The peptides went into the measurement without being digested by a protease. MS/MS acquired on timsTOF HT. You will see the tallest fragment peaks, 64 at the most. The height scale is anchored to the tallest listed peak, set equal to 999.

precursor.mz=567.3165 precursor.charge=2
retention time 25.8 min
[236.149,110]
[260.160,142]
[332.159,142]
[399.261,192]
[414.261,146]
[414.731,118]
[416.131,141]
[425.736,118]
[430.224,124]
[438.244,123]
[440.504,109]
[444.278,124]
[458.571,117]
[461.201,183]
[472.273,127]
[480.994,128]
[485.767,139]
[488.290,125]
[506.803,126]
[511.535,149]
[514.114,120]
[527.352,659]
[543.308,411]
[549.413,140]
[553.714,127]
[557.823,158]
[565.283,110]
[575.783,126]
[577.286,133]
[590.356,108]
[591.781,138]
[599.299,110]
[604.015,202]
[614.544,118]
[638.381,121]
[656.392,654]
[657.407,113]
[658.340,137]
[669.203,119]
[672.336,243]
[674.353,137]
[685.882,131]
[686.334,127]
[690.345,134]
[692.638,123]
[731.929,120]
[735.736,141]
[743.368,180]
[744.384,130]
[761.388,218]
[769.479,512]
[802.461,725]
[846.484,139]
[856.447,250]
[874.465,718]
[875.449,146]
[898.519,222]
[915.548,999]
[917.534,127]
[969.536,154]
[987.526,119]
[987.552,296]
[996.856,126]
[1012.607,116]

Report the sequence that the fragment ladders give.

The precursor sits at m/z 567.3165 with charge 2+, so the neutral mass is 1132.618 Da.

In the y series, reading runs from the C-terminus and begins at water plus a proton (19.018):
y2 260.160: +241.142 = tentatively L/I + Q, order unknown
y4 444.278: +184.118 = tentatively A + L/I, order unknown
y 802.461: +358.183 = a gap that this step does not resolve
y 915.548: +113.087 = L/I
Between the last y ion and the whole peptide (MH+): 218.08 = tentatively A + M(+15.99), or M + S, order unknown

For the b series, read from the N-terminus and start from a proton (1.007):
b 332.159: +331.152 = a gap that this step does not resolve
b 461.201: +129.042 = E
b 690.345: +229.144 = tentatively K + T, order unknown
b 761.388: +71.043 = A
b 874.465: +113.077 = L/I
b 987.552: +113.087 = L/I
Between the last b ion and the whole peptide (MH+ - H2O): 128.06 = Q

Partial sequence: [218.08]LE[229.144]ALLQ. Any L could be I.

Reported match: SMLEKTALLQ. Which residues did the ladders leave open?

SM accounts for the 218.08 gap (calc. 218.073).
KT accounts for the 229.144 gap (calc. 229.143).
Its calculated mass is 1132.616 Da, and the precursor gives 1132.618.

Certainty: high, 99%
Matched peaks:
| m/z | ion |
|---|---|
| 260.16 | y2 |
| 332.16 | b3 |
| 399.26 | internal TALL |
| 430.22 | internal EKTA |
| 444.28 | y4 |
| 461.20 | b4 |
| 472.27 | internal LEKT |
| 485.77 | b9-NH3++ |
| 656.39 | y6-NH3 |
| 672.34 | b6-H2O |
| 690.35 | b6 |
| 743.37 | b7-H2O |
| 761.39 | b7 |
| 802.46 | y7 |
| 856.45 | b8-H2O |
| 874.47 | b8 |
| 898.52 | y8-NH3 |
| 915.55 | y8 |
| 969.54 | b9-H2O |
| 987.55 | b9 |